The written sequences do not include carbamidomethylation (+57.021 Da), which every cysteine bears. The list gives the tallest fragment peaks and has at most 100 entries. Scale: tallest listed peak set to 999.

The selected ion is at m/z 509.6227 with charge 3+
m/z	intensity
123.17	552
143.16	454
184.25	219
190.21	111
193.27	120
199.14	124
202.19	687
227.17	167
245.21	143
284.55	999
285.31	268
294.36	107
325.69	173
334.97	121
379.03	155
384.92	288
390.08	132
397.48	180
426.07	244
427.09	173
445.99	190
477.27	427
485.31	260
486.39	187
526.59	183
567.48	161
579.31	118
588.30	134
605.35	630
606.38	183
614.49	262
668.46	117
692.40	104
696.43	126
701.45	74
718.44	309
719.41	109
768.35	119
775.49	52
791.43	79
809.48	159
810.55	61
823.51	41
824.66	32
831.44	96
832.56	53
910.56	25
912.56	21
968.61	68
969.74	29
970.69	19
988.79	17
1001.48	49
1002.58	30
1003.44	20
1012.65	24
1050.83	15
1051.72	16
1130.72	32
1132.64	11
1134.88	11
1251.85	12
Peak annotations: 477.27 = y4, 605.35 = y5, 718.44 = y6, 831.44 = y7, 1001.48 = y9, 1130.72 = y10, 614.49 = y11++, 199.14 = b4++, 696.43 = b7, 809.48 = b8, 245.21 = y2-NH3, 588.30 = y5-NH3, 701.45 = y6-NH3, 791.43 = b8-H2O, 606.38 = y5 isotope, 719.41 = y6 isotope, 810.55 = b8 isotope, 832.56 = y7 isotope, 1002.58 = y9 isotope
Suggested sequence: VSLPEGLLLQSQSR (99%)
Modified residues: none
Calculated monoisotopic mass: 1525.8464 Da
Matched intensity: 31%
Backbone bonds with an ion: 7 of 13
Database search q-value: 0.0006
Measured neutral mass: 1525.846 Da
Residues whose order the peaks leave open: V1-L3, G6-L7, S11-R14

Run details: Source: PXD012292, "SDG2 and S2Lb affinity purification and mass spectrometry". The sample material stems from Arabidopsis thaliana. Sample conditions: material: seedlings; time: 10 days old. Cleavage enzyme: trypsin. Acquired on Orbitrap Fusion. Fragments were measured at unit resolution, so match them within 0.5 m/z.